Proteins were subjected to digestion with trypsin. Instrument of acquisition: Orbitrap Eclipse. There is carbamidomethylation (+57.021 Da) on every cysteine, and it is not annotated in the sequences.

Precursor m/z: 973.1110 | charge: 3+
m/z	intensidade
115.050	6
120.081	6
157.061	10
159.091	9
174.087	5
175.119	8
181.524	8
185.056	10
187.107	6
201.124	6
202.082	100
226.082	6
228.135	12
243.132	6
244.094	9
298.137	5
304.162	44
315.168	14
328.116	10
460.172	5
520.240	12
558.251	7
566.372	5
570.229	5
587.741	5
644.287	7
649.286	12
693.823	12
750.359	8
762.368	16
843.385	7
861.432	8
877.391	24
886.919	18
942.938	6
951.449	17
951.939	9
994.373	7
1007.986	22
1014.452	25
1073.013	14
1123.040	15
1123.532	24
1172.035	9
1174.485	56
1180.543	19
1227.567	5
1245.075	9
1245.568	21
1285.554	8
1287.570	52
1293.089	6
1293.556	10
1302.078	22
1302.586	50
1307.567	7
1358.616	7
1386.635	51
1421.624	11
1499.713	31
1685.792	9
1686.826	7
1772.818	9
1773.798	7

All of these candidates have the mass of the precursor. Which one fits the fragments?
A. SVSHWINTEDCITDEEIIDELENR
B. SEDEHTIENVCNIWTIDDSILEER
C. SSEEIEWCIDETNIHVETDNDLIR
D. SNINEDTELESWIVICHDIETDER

D. How many b and y ions does each candidate match? 2 for A, 4 for B, 1 for C and 30 for D.

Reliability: 99%
Assigned peaks: 175.119 [y_1] | 304.162 [y_2] | 520.240 [y_4] | 649.286 [y_5] | 762.368 [y_6] | 877.391 [y_7] | 1014.452 [y_8] | 1174.485 [y_9] | 587.741 [y_9^2] | 1287.570 [y_10] | 644.287 [y_10^2] | 1386.635 [y_11] | 693.823 [y_11^2] | 1499.713 [y_12] | 750.359 [y_12^2] | 1685.792 [y_13] | 843.385 [y_13^2] | 1772.818 [y_14] | 886.919 [y_14^2] | 951.449 [y_15^2] | 1007.986 [y_16^2] | 1123.040 [y_18^2] | 1180.543 [y_19^2] | 1245.075 [y_20^2] | 1302.078 [y_21^2] | 1358.616 [y_22^2] | 202.082 [b_2] | 315.168 [b_3] | 558.251 [b_5] | 1307.567 [b_22^2] | 942.938 [y_15-NH3^2] | 1172.035 [y_19-NH3^2] | 1293.089 [y_21-H2O^2] | 1293.556 [y_21-NH3^2] | 185.056 [b_2-NH3] | 298.137 [b_3-NH3] | 174.087 [a_2] | 226.082 [int NE-H2O] | 228.135 [int NI] | 243.132 [int EL] | 244.094 [int NE] | 460.172 [int NEDT] | 159.091 [imm. W] | 1123.532 [y_18^2 M+1] | 1245.568 [y_20^2 M+1] | 1302.586 [y_21^2 M+1]